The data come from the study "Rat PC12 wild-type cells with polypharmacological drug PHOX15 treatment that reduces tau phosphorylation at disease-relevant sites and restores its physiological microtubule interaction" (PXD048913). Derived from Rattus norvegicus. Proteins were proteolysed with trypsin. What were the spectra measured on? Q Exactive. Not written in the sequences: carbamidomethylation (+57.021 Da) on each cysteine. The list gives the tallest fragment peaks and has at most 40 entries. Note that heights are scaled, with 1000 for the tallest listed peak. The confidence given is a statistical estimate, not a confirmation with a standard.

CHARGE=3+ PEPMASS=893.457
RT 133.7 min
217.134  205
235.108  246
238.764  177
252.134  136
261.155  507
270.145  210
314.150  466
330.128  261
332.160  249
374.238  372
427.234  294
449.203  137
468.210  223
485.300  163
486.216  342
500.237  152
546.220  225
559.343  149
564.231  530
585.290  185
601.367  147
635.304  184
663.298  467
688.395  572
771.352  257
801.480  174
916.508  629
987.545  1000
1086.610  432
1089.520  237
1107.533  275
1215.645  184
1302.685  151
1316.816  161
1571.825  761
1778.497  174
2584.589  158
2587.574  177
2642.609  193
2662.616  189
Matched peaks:
ion	m/z
y2 +NK	261.155
y3 +I	374.238
y5 +NI	601.367
y6 +S	688.395
y7 +L	801.480
y8 +D	916.508
y9 +A	987.545
y10 +V	1086.610
y11 +E	1215.645
y12 +S	1302.685
y15 +PAT	1571.825
b2 +YA	235.108
b4 +VD	449.203
b5 +D	564.231
b6 +V	663.298
b10	1107.533
b5-H2O	546.220
b10-H2O	1089.520
a6	635.304
PAT-H2O internal	252.134
PAT internal	270.145
PFS-H2O internal	314.150
VDD internal	330.128
PFS internal	332.160
PATSE internal	486.216
PATSEV internal	585.290
Sequences that fit: {"YAVDDVPFSIPATSEVADLSNIINK": 0.99}
Elemental formula: C120H188N28O41
Theoretical neutral mass: 2677.3487 Da
Backbone bonds with an ion: 15 of 24
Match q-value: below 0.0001
Protein's organism: Rattus norvegicus
Neutral mass: 2677.349 Da
Residues the ladder does not order: Y1-A2, V3-D4, P7-I10, P11-T13, N21-I22, N24-K25